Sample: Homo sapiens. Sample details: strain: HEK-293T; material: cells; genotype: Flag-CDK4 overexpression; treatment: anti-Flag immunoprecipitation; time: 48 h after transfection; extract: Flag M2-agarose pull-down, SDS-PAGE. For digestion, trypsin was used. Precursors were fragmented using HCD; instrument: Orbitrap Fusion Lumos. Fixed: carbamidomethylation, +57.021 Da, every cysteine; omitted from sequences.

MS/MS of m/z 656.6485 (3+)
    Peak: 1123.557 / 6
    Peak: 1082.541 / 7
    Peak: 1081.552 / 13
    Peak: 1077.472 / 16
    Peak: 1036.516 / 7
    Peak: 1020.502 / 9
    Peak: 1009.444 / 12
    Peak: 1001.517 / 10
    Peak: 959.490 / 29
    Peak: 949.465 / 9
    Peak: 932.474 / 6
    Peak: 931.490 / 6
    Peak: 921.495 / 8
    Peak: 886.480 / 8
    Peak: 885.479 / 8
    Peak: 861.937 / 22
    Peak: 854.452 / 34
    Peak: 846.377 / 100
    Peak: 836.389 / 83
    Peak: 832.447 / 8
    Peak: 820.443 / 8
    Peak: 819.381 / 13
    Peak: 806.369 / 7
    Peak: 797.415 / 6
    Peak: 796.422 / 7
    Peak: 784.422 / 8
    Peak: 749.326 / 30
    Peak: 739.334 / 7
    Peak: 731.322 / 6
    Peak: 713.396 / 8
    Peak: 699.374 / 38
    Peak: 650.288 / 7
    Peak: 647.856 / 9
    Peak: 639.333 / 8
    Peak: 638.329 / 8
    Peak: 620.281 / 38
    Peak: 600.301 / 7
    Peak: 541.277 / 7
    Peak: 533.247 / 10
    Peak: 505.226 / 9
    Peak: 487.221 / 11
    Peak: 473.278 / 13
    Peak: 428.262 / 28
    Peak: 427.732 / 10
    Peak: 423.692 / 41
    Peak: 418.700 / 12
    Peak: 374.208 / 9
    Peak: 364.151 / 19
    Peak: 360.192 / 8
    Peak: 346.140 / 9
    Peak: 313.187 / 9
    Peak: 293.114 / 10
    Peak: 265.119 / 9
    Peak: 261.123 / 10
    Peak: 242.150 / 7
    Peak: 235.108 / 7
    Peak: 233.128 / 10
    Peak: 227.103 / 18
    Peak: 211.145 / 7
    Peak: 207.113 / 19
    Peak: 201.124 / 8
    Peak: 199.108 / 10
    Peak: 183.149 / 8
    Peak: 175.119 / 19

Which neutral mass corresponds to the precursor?
It is 1966.924 Da, since (m/z − 1.00728) × 3 gives that value.

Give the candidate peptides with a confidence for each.
LPYVPEPYYPESGWDR (90%)

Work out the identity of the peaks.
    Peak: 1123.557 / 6 unknown
    Peak: 1082.541 / 7 unknown
    Peak: 1081.552 / 13 unknown
    Peak: 1077.472 / 16 unknown
    Peak: 1036.516 / 7 unknown
    Peak: 1020.502 / 9 unknown
    Peak: 1009.444 / 12 y8
    Peak: 1001.517 / 10 unknown
    Peak: 959.490 / 29 b8
    Peak: 949.465 / 9 unknown
    Peak: 932.474 / 6 unknown
    Peak: 931.490 / 6 a8
    Peak: 921.495 / 8 unknown
    Peak: 886.480 / 8 unknown
    Peak: 885.479 / 8 unknown
    Peak: 861.937 / 22 unknown
    Peak: 854.452 / 34 unknown
    Peak: 846.377 / 100 y7
    Peak: 836.389 / 83 unknown
    Peak: 832.447 / 8 unknown
    Peak: 820.443 / 8 unknown
    Peak: 819.381 / 13 unknown
    Peak: 806.369 / 7 unknown
    Peak: 797.415 / 6 unknown
    Peak: 796.422 / 7 b7
    Peak: 784.422 / 8 unknown
    Peak: 749.326 / 30 y6
    Peak: 739.334 / 7 unknown
    Peak: 731.322 / 6 unknown
    Peak: 713.396 / 8 unknown
    Peak: 699.374 / 38 b6
    Peak: 650.288 / 7 internal PEPYY
    Peak: 647.856 / 9 unknown
    Peak: 639.333 / 8 unknown
    Peak: 638.329 / 8 unknown
    Peak: 620.281 / 38 y5
    Peak: 600.301 / 7 unknown
    Peak: 541.277 / 7 unknown
    Peak: 533.247 / 10 y4
    Peak: 505.226 / 9 y8^2
    Peak: 487.221 / 11 internal PEPY
    Peak: 473.278 / 13 b4
    Peak: 428.262 / 28 unknown
    Peak: 427.732 / 10 unknown
    Peak: 423.692 / 41 y7^2
    Peak: 418.700 / 12 unknown
    Peak: 374.208 / 9 b3
    Peak: 364.151 / 19 unknown
    Peak: 360.192 / 8 internal PYV
    Peak: 346.140 / 9 unknown
    Peak: 313.187 / 9 unknown
    Peak: 293.114 / 10 unknown
    Peak: 265.119 / 9 unknown
    Peak: 261.123 / 10 internal PY
    Peak: 242.150 / 7 unknown
    Peak: 235.108 / 7 unknown
    Peak: 233.128 / 10 internal PY-CO
    Peak: 227.103 / 18 internal PE
    Peak: 211.145 / 7 b2
    Peak: 207.113 / 19 unknown
    Peak: 201.124 / 8 unknown
    Peak: 199.108 / 10 internal PE-CO
    Peak: 183.149 / 8 a2
    Peak: 175.119 / 19 y1

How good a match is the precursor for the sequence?
The calculated m/z comes out at 656.6440, for an error of +6.9 ppm.

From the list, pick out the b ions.
b2, b3, b4, b6, b7 and b8.